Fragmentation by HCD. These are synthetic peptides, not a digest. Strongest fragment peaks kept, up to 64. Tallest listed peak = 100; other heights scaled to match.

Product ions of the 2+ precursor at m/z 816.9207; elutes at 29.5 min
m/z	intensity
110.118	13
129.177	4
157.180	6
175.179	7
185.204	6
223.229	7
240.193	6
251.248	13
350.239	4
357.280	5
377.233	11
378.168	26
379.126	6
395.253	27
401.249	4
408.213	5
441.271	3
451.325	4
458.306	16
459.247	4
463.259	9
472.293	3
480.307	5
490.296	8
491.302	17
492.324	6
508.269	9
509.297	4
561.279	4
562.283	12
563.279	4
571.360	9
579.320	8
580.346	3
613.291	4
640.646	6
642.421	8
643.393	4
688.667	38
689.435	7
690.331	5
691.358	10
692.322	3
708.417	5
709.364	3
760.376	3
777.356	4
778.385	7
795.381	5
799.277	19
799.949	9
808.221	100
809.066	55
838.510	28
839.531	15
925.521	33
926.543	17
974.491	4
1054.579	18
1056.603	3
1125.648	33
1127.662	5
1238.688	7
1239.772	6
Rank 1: QEHLAESPVALGPER, 60%
Neutral mass: 1631.827 Da
Ion assignments: 463.259: y_9^2+, 561.279: b_5-H2O, 690.331: b_6-H2O, 777.356: b_7-H2O, 925.521: y_9, 1238.688: y_12